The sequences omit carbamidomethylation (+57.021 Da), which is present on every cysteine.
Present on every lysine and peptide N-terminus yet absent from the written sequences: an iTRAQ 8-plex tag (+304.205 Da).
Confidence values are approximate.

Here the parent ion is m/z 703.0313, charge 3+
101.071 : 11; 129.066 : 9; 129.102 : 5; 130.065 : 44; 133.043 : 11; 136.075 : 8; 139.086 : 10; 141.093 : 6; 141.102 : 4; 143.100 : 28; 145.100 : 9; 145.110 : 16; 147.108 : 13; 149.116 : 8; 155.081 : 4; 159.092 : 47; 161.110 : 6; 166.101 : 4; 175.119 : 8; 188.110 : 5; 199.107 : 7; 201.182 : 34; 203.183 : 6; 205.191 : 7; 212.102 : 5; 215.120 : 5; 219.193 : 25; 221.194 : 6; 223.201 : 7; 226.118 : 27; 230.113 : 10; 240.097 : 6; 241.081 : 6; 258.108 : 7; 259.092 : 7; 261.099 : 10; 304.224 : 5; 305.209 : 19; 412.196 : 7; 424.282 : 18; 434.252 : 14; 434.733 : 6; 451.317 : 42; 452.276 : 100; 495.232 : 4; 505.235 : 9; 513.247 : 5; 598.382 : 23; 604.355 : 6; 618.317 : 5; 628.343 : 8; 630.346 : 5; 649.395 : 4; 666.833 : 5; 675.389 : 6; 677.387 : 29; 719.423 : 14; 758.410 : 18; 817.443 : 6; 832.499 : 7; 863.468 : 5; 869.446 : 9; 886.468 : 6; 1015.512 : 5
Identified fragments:
y1	451.317
y2	598.382
y3	758.410
y4	886.468
y5	1015.512
b1	452.276
b3	677.387
b4	863.468
y4-NH3	869.446
a1	424.282
a3	649.395
int(PQW)	412.196
Imm-Q	101.071
Imm-C(cam)	133.043
Imm-W	159.092
cleaved tag	305.209
Leading candidate: FPQWTQEQCFK
Chance of being right: 99%
Mods: only the fixed ones; Theoretical neutral mass: 2106.0818 Da; Precursor mass error: -4.6 ppm; Share of listed intensity explained: 43%; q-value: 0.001; Taxon: Ctenopharyngodon idella; Neutral mass: 2106.072 Da; Residues whose order the peaks leave open: P2-Q3, T5-Q6

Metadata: The protease here was trypsin. The mass spectrometer used for acquisition was Q Exactive.